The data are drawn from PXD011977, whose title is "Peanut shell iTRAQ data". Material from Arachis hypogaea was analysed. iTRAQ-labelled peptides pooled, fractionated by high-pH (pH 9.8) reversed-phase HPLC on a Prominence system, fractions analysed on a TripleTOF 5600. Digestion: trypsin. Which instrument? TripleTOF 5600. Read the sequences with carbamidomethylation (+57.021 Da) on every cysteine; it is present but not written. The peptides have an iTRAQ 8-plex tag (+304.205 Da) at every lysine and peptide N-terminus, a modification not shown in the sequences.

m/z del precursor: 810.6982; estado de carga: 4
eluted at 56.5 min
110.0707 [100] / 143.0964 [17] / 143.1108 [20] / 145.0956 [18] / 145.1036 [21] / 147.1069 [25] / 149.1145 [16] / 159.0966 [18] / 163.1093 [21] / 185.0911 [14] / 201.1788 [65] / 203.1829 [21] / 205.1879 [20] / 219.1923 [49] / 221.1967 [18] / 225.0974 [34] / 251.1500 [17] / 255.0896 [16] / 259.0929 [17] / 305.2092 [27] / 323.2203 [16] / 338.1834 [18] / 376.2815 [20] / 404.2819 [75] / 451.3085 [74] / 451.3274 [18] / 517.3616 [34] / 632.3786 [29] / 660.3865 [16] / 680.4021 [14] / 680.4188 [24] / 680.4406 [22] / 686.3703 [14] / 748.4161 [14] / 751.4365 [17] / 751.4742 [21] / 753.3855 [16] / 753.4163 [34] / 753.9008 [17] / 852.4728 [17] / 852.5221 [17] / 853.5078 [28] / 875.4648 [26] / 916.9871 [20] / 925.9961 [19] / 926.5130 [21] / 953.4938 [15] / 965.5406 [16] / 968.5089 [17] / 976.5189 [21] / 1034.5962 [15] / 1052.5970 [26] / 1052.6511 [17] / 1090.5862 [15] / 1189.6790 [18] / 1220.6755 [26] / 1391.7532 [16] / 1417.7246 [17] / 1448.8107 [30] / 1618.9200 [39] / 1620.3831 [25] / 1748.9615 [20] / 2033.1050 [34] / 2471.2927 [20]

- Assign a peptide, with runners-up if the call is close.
  VIN(deam)DRFGIVEGLMTTVHSITATQK
Reliability: high
Competing matches: none close

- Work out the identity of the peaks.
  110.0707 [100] [H immonium] / 143.0964 [17] [?] / 143.1108 [20] [?] / 145.0956 [18] [?] / 145.1036 [21] [?] / 147.1069 [25] [?] / 149.1145 [16] [?] / 159.0966 [18] [?] / 163.1093 [21] [?] / 185.0911 [14] [?] / 201.1788 [65] [?] / 203.1829 [21] [?] / 205.1879 [20] [?] / 219.1923 [49] [?] / 221.1967 [18] [?] / 225.0974 [34] [?] / 251.1500 [17] [?] / 255.0896 [16] [?] / 259.0929 [17] [?] / 305.2092 [27] [tag ion] / 323.2203 [16] [?] / 338.1834 [18] [int(TVH)] / 376.2815 [20] [a1] / 404.2819 [75] [b1] / 451.3085 [74] [?] / 451.3274 [18] [?] / 517.3616 [34] [b2] / 632.3786 [29] [?] / 660.3865 [16] [b9(2+)] / 680.4021 [14] [?] / 680.4188 [24] [y3] / 680.4406 [22] [?] / 686.3703 [14] [?] / 748.4161 [14] [?] / 751.4365 [17] [?] / 751.4742 [21] [y4] / 753.3855 [16] [?] / 753.4163 [34] [b11(2+)] / 753.9008 [17] [?] / 852.4728 [17] [?] / 852.5221 [17] [y5] / 853.5078 [28] [?] / 875.4648 [26] [b13(2+)] / 916.9871 [20] [b14-18(2+)] / 925.9961 [19] [b14(2+)] / 926.5130 [21] [?] / 953.4938 [15] [?] / 965.5406 [16] [?] / 968.5089 [17] [?] / 976.5189 [21] [b15(2+)] / 1034.5962 [15] [y7-18] / 1052.5970 [26] [?] / 1052.6511 [17] [?] / 1090.5862 [15] [b7-17] / 1189.6790 [18] [y8] / 1220.6755 [26] [b8] / 1391.7532 [16] [?] / 1417.7246 [17] [?] / 1448.8107 [30] [b10] / 1618.9200 [39] [b12] / 1620.3831 [25] [?] / 1748.9615 [20] [?] / 2033.1050 [34] [b16-18] / 2471.2927 [20] [b20-18]

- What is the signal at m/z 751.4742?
  m/z 751.4742 corresponds to y4, i.e. the last 4 residues (ATQK), charge 1+.

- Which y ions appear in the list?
  y3, y4, y5 and y8.

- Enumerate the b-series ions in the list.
  b1, b2, b8, b9, b10, b11, b12, b13, b14 and b15.

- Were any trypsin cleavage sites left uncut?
  Missed cleavages: 1; C-terminal to R5.